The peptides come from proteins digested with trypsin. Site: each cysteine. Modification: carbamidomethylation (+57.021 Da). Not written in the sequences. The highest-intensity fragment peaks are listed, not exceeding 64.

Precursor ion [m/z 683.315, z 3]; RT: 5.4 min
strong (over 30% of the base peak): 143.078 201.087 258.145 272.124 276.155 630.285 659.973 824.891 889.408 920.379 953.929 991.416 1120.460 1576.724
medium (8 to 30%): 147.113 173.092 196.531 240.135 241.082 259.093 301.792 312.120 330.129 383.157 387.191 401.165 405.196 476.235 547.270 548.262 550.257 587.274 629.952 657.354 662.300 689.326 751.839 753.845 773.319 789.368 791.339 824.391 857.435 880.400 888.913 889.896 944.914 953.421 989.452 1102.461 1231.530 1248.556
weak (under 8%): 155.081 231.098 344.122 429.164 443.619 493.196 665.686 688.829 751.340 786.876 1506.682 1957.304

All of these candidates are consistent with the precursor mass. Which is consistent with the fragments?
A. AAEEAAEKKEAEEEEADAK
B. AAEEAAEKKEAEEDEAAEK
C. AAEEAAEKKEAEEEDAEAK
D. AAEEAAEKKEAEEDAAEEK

Answer: D
b and y ions matched in the spectrum: 14 for A, 17 for B, 14 for C and 19 for D.

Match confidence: 99%
Interpreted peaks: 147.113 -> y1, 173.092 -> int AE-28, 201.087 -> int AE, 231.098 -> int EE-28, 241.082 -> int EE-18, 258.145 -> y2-18, 259.093 -> int EE, 272.124 -> b3, 276.155 -> y2, 312.120 -> int AEE-18, 330.129 -> int AEE, 383.157 -> b4-18, 387.191 -> y3-18, 401.165 -> b4, 405.196 -> y3, 476.235 -> y4, 547.270 -> y5, 662.300 -> y6, 688.829 -> y12^2, 751.340 -> b14^2, 773.319 -> y7-18, 791.339 -> y7, 824.391 -> y15^2, 880.400 -> y16-17^2, 888.913 -> y16^2, 920.379 -> y8, 944.914 -> y17-17^2, 953.421 -> y17^2, 991.416 -> y9, 1102.461 -> y10-18, 1120.460 -> y10, 1231.530 -> y11-17, 1248.556 -> y11, 1576.724 -> y14